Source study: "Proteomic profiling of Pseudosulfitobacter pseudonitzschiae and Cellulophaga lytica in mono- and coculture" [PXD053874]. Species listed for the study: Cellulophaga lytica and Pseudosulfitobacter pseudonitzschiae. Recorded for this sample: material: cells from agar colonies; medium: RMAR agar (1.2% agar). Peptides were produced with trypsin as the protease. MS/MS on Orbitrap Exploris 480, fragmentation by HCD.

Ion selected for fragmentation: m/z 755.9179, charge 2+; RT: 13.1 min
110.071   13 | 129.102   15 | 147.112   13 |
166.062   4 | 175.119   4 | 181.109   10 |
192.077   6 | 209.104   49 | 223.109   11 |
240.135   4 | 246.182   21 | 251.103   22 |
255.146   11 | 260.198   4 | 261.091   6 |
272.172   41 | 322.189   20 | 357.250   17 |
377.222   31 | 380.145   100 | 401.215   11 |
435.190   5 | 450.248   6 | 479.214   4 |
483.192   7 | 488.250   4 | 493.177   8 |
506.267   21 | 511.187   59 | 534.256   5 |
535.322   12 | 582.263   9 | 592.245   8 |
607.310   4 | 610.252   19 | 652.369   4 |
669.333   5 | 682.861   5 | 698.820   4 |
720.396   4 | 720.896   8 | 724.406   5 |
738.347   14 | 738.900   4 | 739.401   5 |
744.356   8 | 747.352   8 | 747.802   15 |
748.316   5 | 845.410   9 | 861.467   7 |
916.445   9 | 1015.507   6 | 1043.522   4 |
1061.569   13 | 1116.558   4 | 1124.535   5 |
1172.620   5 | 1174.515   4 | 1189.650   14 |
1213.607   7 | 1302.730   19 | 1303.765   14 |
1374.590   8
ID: AHLQSLSEQEKIK
Conf.: confident
Runners-up: n/a
PTMs: none
Precursor mass error: +4.1 ppm
Protein: Glycine dehydrogenase (Celly_2086, F0RED2)
Protein's organism: Cellulophaga lytica
Residues the ladder does not order: S5-L6, S7-K11
Fragment annotation:
110.071   13 (imm H) | 129.102   15 (y1-H2O) | 147.112   13 (y1) |
166.062   4 (?) | 175.119   4 (?) | 181.109   10 (a2) |
192.077   6 (?) | 209.104   49 (b2) | 223.109   11 (?) |
240.135   4 (?) | 246.182   21 (?) | 251.103   22 (?) |
255.146   11 (?) | 260.198   4 (y2) | 261.091   6 (?) |
272.172   41 (?) | 322.189   20 (b3) | 357.250   17 (?) |
377.222   31 (?) | 380.145   100 (?) | 401.215   11 (?) |
435.190   5 (?) | 450.248   6 (b4) | 479.214   4 (?) |
483.192   7 (?) | 488.250   4 (?) | 493.177   8 (?) |
506.267   21 (?) | 511.187   59 (?) | 534.256   5 (?) |
535.322   12 (?) | 582.263   9 (?) | 592.245   8 (?) |
607.310   4 (?) | 610.252   19 (?) | 652.369   4 (?) |
669.333   5 (?) | 682.861   5 (b12++) | 698.820   4 (?) |
720.396   4 (y12++) | 720.896   8 (?) | 724.406   5 (?) |
738.347   14 (?) | 738.900   4 (?) | 739.401   5 (?) |
744.356   8 (?) | 747.352   8 (?) | 747.802   15 (?) |
748.316   5 (?) | 845.410   9 (?) | 861.467   7 (y7) |
916.445   9 (?) | 1015.507   6 (?) | 1043.522   4 (?) |
1061.569   13 (y9) | 1116.558   4 (?) | 1124.535   5 (?) |
1172.620   5 (y10-NH3) | 1174.515   4 (?) | 1189.650   14 (y10) |
1213.607   7 (?) | 1302.730   19 (y11) | 1303.765   14 (?) |
1374.590   8 (?)